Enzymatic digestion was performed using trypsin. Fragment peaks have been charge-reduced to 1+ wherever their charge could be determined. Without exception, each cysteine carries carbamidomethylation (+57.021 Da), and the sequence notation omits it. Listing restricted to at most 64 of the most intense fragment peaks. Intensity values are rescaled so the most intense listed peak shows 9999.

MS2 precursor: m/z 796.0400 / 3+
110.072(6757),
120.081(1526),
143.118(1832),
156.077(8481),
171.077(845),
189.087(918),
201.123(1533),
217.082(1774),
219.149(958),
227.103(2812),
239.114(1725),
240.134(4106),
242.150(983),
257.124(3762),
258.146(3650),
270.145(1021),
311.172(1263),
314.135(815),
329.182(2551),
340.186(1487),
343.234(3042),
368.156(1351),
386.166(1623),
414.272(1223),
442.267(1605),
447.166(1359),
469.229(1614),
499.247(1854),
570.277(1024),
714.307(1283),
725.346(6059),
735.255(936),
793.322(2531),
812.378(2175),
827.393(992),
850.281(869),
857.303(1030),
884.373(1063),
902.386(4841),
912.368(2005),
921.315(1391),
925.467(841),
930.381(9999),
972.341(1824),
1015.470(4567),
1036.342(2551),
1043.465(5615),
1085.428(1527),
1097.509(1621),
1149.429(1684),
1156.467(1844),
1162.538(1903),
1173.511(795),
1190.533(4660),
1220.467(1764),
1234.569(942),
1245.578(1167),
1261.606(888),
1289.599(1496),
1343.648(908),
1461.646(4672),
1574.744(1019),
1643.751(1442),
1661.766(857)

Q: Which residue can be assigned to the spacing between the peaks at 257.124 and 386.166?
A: The distance between the peaks is 129.042, which fits the residue mass of glutamate (E), 129.043.

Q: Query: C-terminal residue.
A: Histidine (H).

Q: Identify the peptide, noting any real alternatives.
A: TDTSNHHHIFVGDLSPEIETH (confidence 99%)

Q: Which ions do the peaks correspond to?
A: {"y1": 156.08, "y2": 257.12, "y3": 386.17, "y4": 499.25, "y6": 725.35, "y7": 812.38, "y8": 925.47, "y10": 1097.51, "y12": 1343.65, "b2": 217.08, "b7": 793.32, "b8": 930.38, "b9": 1043.47, "b10": 1190.53, "b11": 1289.60, "b13": 1461.65, "b14": 1574.74, "b15": 1661.77, "y2-H2O": 239.11, "y3-H2O": 368.16, "b8-H2O": 912.37, "b10-NH3": 1173.51, "b15-H2O": 1643.75, "a2": 189.09, "a8": 902.39, "a9": 1015.47, "a10": 1162.54, "a11": 1261.61, "internal LS": 201.12, "internal PE": 227.10, "internal SPE": 314.14, "internal PEI": 340.19, "internal PEIE": 469.23, "internal PEIET": 570.28, "immonium H": 110.07, "immonium F": 120.08}

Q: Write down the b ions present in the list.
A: b2, b7, b8, b9, b10, b11, b13, b14 and b15.

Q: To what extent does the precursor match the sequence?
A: Expected m/z 796.0401; deviation -0.2 ppm.

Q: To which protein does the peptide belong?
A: Nucleolysin TIAR isoform X1 (LOC118275423, A0A2H1WI71, Spodoptera frugiperda), residues 90 to 110; the same sequence is also encoded elsewhere (other genes: 2).